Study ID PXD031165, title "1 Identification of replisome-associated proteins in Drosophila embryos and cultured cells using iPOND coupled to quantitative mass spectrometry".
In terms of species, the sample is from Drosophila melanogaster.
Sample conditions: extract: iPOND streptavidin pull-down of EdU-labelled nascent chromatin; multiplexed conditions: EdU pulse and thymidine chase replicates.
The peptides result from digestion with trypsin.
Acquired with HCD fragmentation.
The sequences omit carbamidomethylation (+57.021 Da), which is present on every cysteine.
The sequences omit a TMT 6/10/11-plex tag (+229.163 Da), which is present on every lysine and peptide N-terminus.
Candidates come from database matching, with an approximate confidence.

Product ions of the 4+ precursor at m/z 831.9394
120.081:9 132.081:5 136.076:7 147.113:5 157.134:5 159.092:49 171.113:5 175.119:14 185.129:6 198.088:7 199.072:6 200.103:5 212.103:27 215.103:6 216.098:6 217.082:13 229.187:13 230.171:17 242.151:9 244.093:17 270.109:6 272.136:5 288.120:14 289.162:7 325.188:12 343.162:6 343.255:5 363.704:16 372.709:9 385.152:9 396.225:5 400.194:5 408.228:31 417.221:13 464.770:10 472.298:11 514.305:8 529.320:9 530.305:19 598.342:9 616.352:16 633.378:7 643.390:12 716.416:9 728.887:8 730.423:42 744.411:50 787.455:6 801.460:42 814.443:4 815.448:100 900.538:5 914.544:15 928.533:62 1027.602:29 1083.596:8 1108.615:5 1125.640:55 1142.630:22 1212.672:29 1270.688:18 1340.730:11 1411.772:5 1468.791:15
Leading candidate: LEGSQALVDQWSEALGAQSPNLASLLQNR
Posterior probability: 0.99
Chemical formula: C141[13C]4H235N40[15N]O48 | Mass error: -0.8 ppm | Source protein: GPI mannosyltransferase 3 (PIG-B, Q9VZM5) | Location: 478-506 | Protein's organism: Drosophila melanogaster | Precursor neutral mass: 3323.728 Da
Matched peaks:
  175.119 y1
  289.162 y2
  417.221 y3
  530.305 y4
  643.390 y5
  730.423 y6
  801.460 y7
  914.544 y8
  1125.640 y10
  1212.672 y11
  1340.730 y12
  1411.772 y13
  1468.791 y14
  343.255 b1
  472.298 b2
  529.320 b3
  616.352 b4
  744.411 b5
  815.448 b6
  928.533 b7
  1027.602 b8
  1142.630 b9
  1270.688 b10
  272.136 y2-17
  400.194 y3-17
  1108.615 y10-17
  598.342 b4-18
  716.416 a5
  787.455 a6
  900.538 a7
  157.134 AL-28 internal
  171.113 LG internal
  185.129 AL internal
  198.088 SQ-18 internal
  199.072 SE-18 internal
  200.103 QA internal
  212.103 PN internal
  215.103 VD internal
  216.098 SQ internal
  217.082 SE internal
  242.151 LQ internal
  244.093 DQ internal
  270.109 SEA-18 internal
  288.120 SEA internal
  325.188 PNL internal
  343.162 VDQ internal
  396.225 PNLA internal
  159.092 Imm-W
  230.171 tag ion